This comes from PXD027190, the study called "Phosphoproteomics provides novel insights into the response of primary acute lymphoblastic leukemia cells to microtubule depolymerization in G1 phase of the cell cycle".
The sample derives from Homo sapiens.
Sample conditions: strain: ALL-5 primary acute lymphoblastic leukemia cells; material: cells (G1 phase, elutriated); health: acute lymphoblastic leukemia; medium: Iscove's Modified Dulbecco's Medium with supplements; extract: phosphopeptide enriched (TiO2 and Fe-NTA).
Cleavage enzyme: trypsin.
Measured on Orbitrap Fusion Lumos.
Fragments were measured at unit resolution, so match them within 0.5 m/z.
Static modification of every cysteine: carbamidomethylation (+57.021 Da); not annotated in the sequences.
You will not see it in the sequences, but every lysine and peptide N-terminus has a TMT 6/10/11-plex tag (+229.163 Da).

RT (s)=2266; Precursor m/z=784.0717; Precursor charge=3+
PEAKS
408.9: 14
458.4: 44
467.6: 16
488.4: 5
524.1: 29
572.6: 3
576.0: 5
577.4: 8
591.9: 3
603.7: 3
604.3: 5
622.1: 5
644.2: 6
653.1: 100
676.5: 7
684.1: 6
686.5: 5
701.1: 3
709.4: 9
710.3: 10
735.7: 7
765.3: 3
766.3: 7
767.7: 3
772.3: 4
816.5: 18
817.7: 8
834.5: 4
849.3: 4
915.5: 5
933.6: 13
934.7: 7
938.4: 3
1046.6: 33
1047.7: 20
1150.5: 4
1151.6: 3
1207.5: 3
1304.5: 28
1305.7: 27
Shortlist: {"SFLVASVLPGPDGNINS(ph)PTR": "very likely, 85%", "SFLVASVLPGPDGNINSPT(ph)R": "long shot, 5%"}
Localization is not certain.
Mods: phosphorylation on S17 | Chemical formula: C98[13C]4H166N26[15N]O34P | Calculated mass: 2349.1933 Da | Intensity explained: 80% | Cleavages seen: 8 of 19 | From protein: Pogo transposable element with ZNF domain (POGZ, Q7Z3K3) | Protein positions: 1322-1341 | Taxon: Homo sapiens | Observed mass: 2349.193 Da | Order not fixed by the main ion series: S1-L3, A5-S6, P11-D12, G13-R20
Assigned peaks, assuming the first: y12++ (653.1), b7-H2O++ (458.4), b8 (1046.6), b8++ (524.1), y12 (1304.5), y12 13C (1305.7), b8 13C (1047.7), b6-H2O (816.5), b7 (933.6), y14-H3PO4++ (710.3), y13++ (709.4), b6-H2O 13C (817.7), b3 (577.4), b7 13C (934.7), b4 (676.5), b7-H2O (915.5), y10++ (576.0), y10 (1150.5), b6 (834.5), b10-H2O++ (591.9), y8 (938.4), y11 (1207.5), y10 13C (1151.6)